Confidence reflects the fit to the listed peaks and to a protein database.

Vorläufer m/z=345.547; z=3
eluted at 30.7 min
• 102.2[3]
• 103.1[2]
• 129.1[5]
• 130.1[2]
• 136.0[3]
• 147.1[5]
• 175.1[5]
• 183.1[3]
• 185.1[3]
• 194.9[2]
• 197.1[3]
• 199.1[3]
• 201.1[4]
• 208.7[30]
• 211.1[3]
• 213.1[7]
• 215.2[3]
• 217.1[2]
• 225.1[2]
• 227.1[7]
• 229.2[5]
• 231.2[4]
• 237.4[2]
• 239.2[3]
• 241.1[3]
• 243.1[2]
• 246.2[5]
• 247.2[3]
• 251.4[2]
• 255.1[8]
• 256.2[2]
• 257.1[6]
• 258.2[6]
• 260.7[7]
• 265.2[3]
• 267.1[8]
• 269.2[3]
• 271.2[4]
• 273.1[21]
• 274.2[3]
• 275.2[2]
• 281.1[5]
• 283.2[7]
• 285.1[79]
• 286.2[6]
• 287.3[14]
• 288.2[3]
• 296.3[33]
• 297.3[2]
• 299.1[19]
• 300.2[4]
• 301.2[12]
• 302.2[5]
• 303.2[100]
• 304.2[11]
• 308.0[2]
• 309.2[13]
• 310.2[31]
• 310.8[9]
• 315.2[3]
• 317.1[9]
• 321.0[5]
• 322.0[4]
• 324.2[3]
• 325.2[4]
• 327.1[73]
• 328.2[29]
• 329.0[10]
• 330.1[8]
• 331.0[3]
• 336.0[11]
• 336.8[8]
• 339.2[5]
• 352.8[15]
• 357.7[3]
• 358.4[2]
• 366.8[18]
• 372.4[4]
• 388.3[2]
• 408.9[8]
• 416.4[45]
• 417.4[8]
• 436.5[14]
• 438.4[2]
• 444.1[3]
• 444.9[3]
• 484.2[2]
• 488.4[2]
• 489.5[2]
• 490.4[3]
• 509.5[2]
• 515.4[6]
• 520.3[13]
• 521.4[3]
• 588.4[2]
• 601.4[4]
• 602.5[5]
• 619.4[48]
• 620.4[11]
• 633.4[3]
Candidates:
#1 YKVEVIGVK, 99%
Mods: none; Molecular formula: C49H83N11O13; Calculated monoisotopic mass: 1033.6172 Da; Backbone bonds with an ion: 5 of 8; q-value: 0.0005; Order not fixed by the main ion series: Y1-E4
Annotated peaks: 303.2 y3+; 285.1 y3-H2O+; 619.4 b5+; 416.4 y4+; 310.2 b5++; 208.7 y4++; 366.8 b6++; 520.3 b4+; 301.2 b5-H2O++; 620.4 b5+ 13C; 417.4 y4+ 13C; 515.4 y5+; 246.2 y2+; 147.1 y1+; 521.4 b4+ 13C

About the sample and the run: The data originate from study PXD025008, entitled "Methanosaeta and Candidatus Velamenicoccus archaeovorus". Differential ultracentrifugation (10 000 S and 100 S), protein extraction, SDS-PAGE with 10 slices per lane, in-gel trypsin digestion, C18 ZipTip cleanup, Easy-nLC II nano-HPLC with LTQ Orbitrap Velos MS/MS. Sample conditions: run type: fraction series; organism: Methanosaeta and Candidatus Velamenicoccus archaeovorus (enrichment culture); material: cells; medium: methanogenic medium with limonene as carbon source; fraction: gel slice 02. Digested with trypsin. These are CID spectra acquired on LTQ Orbitrap Velos. Expect fragment mass errors of up to 0.5 m/z.